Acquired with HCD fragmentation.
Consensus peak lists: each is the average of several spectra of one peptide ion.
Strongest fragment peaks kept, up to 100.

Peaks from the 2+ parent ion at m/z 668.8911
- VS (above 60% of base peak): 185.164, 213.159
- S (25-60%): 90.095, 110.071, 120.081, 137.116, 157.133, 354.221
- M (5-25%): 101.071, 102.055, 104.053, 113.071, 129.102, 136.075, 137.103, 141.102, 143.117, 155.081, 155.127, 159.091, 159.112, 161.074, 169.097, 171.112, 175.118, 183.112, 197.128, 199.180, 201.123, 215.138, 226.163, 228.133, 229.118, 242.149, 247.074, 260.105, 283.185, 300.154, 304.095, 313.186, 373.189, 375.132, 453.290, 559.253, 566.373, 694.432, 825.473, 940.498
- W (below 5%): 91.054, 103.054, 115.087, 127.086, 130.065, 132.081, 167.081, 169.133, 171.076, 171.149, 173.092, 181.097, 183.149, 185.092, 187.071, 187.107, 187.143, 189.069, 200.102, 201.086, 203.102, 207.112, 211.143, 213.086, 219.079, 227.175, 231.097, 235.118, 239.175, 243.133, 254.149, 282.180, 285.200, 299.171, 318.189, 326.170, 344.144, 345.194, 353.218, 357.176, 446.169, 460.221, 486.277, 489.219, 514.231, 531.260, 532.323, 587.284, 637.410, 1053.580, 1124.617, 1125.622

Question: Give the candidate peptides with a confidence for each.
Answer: VLALDMGALVAGAK[Label:13C(6)15N(2)]
Est. probability: 99%
Other contenders: none

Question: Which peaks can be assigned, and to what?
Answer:
185.164: a2
213.159: b2
354.221: y4
137.116: y1-18
283.185: y3
453.290: y5
375.132: internal DMGA
155.127: y1
694.432: y8
300.154: internal ALD
242.149: internal GAL
304.095: internal DMG
260.105: internal MGA
940.498: y10
825.473: y9
566.373: y6
104.053: imm(M)
228.133: internal VAG
226.163: y2
373.189: internal MGAL
637.410: y7
1125.622: y12 M+1
299.171: internal VAGA
200.102: internal AGA
1124.617: y12
1053.580: y11